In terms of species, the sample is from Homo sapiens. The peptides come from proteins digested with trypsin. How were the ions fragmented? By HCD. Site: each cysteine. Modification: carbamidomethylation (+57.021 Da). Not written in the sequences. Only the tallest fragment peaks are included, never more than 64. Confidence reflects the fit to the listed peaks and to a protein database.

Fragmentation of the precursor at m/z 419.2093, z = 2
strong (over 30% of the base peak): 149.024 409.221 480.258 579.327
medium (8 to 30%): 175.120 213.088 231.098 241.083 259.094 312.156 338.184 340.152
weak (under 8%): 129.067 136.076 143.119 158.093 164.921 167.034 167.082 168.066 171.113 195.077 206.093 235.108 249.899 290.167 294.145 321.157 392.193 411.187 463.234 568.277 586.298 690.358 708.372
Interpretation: EEVAAYR, 99%
Modified residues: none
Chemical formula: C36H56N10O13
Theoretical neutral mass: 836.4028 Da
Cleavages seen: 6 of 6
Fragment matches: 175.120 = y1; 338.184 = y2; 409.221 = y3; 480.258 = y4; 579.327 = y5; 290.167 = y5 2+; 708.372 = y6; 259.094 = b2; 158.093 = y1-NH3; 321.157 = y2-NH3; 392.193 = y3-NH3; 463.234 = y4-NH3; 690.358 = y6-H2O; 241.083 = b2-H2O; 340.152 = b3-H2O; 411.187 = b4-H2O; 231.098 = a2; 143.119 = int(VA-CO); 171.113 = int(VA); 235.108 = int(AY); 136.076 = immonium Y